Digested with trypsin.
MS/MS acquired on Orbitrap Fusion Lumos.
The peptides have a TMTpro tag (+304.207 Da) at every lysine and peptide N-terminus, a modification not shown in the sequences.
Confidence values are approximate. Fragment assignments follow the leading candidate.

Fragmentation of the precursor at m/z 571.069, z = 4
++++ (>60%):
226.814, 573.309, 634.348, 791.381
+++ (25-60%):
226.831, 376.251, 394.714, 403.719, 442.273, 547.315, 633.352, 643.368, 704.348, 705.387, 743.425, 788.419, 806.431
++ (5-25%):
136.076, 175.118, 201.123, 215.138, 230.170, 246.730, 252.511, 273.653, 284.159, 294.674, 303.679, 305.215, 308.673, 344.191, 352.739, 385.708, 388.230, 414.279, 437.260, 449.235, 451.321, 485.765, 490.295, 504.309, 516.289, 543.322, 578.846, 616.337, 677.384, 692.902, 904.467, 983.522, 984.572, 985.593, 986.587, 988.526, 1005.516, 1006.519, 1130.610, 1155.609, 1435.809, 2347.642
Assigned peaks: 451.32: y1+, 578.85: y7++, 643.37: y8++, 692.90: y9++, 743.43: y10++, 376.25: b1+, 504.31: b2+, 633.35: b3+, 136.08: Imm-Y, 305.22: intact tag
Likeliest peptide: AQEYTVEQLNHGRK, 99%
Modified residues: only the fixed ones | Theoretical neutral mass: 2280.2472 Da | Matched intensity: 20% | Bond coverage: 8 of 13 | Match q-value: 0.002
Apparently also in the isolation window: AGGGSATLSMGQAAAR/3 at m/z 570.64, with 175.12: y1+, 388.23: y4+, 490.30: b3+, 516.29: y5+, 547.32: b4+, 573.31: y6+, 634.35: b5+, 704.35: y7+, 705.39: b6+, 791.38: y8+, 806.43: b7+, 904.47: y9+, 1005.52: y10+